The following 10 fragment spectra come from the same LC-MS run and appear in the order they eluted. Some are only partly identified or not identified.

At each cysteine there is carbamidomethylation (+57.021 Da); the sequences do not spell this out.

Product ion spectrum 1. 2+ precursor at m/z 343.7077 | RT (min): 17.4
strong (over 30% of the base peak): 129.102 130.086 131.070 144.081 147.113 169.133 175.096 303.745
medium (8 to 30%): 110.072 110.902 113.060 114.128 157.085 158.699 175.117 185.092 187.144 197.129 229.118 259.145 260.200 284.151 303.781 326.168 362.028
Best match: no confident match

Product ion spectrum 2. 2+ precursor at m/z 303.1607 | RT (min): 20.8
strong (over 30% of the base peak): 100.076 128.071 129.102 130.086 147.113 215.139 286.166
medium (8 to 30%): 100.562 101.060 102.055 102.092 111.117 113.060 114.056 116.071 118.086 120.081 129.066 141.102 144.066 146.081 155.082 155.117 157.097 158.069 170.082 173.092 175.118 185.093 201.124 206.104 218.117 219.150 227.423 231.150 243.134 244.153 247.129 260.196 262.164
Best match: no peptide assigned

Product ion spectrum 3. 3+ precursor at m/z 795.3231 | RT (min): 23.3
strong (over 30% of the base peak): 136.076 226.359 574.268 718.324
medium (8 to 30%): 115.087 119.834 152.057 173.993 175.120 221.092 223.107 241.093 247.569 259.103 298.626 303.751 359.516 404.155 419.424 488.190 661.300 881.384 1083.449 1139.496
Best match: unassigned

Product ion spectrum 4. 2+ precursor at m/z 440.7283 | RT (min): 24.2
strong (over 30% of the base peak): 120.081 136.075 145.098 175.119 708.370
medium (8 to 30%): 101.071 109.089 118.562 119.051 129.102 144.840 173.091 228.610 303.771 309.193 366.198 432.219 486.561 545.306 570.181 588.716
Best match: TAYLQER
Conf.: moderate, 80%
Next best: n/a
Interpreted peaks: 136.08 Imm-Y; 145.10 a2; 175.12 y1; 708.37 y5; 101.07 Imm-Q; 432.22 y3; 545.31 y4; 173.09 b2

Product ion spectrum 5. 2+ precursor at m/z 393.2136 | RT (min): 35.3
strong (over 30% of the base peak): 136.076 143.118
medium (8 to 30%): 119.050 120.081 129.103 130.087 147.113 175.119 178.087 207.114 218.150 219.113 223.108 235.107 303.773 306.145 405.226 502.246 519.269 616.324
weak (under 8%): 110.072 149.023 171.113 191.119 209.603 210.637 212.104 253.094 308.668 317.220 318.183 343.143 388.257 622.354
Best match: YSFAVAK
Conf.: strong, 90%
Next best: n/a
Modified residues: none
Calculated mass: 784.4119 Da
Interpreted peaks: 136.08 Imm-Y; 143.12 int(AV-CO); 306.15 int(SFA); 235.11 int(SF); 218.15 y2; 129.10 y1-H2O; 120.08 Imm-F; 219.11 int(FA); 147.11 y1; 207.11 int(SF-CO); 223.11 a2; 130.09 y1-NH3; 171.11 int(AV); 317.22 y3; 388.26 y4; 318.18 int(FAV); 191.12 int(FA-CO); 622.35 y6

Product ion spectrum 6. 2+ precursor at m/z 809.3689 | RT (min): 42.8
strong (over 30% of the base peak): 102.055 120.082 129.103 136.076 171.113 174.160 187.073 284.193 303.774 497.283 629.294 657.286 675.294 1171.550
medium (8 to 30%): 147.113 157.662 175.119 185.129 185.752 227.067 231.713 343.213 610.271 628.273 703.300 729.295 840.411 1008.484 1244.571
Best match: no confident match

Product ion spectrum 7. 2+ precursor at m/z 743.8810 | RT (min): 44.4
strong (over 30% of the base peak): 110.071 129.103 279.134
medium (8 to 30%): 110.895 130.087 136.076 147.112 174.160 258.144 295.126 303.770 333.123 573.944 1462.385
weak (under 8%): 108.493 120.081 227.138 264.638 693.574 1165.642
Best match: no peptide assigned

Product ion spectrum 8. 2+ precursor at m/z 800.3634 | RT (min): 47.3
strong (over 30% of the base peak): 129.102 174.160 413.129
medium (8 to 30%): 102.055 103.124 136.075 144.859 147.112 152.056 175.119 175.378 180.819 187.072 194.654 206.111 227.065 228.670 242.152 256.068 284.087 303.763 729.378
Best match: no confident match

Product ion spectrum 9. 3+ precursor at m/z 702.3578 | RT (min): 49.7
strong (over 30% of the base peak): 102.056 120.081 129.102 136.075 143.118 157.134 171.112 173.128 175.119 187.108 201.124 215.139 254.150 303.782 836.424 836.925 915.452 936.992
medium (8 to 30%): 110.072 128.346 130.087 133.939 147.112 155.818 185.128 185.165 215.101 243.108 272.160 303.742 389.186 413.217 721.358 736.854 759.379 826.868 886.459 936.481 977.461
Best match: unknown

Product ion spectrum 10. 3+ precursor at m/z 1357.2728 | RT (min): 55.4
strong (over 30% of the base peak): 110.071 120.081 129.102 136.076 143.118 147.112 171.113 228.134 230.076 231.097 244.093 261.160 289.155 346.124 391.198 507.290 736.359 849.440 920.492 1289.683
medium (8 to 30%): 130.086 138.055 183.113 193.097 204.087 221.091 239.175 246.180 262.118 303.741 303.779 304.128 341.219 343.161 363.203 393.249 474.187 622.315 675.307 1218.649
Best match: not identified

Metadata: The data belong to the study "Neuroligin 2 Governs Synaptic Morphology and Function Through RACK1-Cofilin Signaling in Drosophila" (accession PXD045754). Species sampled: Drosophila melanogaster. Pull-down of protein complexes from Drosophila adult head lysates with GFP-Trap agarose or GST antibody plus Protein A/G agarose; trypsin digestion; LC-MS/MS on Q Exactive; searched against UniProt Drosophila proteins. The digestion used trypsin. The fragmentation method was HCD, and the measurements were made on Q Exactive.